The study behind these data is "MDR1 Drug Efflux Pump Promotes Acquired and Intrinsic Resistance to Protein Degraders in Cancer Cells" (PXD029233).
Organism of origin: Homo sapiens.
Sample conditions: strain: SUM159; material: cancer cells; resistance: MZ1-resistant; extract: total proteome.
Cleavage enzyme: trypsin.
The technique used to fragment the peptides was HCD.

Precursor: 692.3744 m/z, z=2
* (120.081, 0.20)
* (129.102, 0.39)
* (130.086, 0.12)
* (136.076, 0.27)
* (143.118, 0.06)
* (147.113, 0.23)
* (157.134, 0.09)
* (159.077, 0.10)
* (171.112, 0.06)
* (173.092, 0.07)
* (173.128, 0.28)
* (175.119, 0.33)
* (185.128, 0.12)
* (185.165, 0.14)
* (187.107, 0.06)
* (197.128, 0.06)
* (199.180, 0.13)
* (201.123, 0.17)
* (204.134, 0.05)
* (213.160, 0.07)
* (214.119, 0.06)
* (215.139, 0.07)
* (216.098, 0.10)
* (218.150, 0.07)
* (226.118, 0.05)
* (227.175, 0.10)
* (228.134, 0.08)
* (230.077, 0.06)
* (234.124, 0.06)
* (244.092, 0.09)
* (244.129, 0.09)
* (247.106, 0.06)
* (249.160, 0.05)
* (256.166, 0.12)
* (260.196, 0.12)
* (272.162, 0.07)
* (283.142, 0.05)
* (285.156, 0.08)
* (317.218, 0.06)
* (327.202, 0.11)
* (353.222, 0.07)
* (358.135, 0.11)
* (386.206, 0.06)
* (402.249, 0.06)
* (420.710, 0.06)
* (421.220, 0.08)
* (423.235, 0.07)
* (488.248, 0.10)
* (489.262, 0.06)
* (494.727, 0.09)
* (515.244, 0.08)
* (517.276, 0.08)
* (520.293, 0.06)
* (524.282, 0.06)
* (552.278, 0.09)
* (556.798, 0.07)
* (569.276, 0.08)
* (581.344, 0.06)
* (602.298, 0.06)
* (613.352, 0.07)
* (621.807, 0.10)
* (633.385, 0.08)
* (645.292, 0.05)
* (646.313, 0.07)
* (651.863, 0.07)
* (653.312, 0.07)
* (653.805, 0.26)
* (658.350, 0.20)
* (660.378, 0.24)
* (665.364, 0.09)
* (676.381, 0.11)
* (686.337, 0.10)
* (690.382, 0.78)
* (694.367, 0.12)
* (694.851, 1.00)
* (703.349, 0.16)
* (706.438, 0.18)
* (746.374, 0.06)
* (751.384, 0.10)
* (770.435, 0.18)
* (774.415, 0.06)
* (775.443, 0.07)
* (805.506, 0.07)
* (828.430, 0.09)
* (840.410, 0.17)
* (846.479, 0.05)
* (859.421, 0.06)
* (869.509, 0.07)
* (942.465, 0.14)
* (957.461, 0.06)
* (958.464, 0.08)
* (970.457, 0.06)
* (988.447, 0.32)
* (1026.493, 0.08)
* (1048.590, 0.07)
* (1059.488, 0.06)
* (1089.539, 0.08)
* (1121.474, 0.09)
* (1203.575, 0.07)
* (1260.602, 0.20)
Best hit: SALNEVHLVVM(+15.99)R (prob. 90%)
Modifications: oxidation on M11 | Elemental formula: C59H102N18O18S | Calculated monoisotopic mass: 1382.7340 Da | Backbone bonds with an ion: 9 of 11 | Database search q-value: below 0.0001 | Source protein: E3 ubiquitin-protein ligase UBR4 (UBR4, Q5T4S7) | Species: Homo sapiens | Observed mass: 1382.734 Da | Order not shown by the fragments: S1-A2, V10-M11
Matched peaks: [(159.077, "b2"), (175.119, "y1"), (272.162, "b3"), (386.206, "b4"), (421.220, "y3"), (515.244, "b5"), (520.293, "y4"), (556.798, "y9(2+)"), (581.344, "y10-CH4SO(2+)"), (613.352, "y10(2+)"), (633.385, "y5"), (660.378, "prec-CH4SO(2+)"), (706.438, "y6-CH4SO"), (751.384, "b7"), (770.435, "y6"), (805.506, "y7-CH4SO"), (869.509, "y7"), (1048.590, "y9-CH4SO")]
Another precursor seems to contribute: NDQWHWDNIR/2 at m/z 692.31, with b2 230.077, b3 358.135, y3 402.249, y4 517.276, y6 840.410, y7 1026.493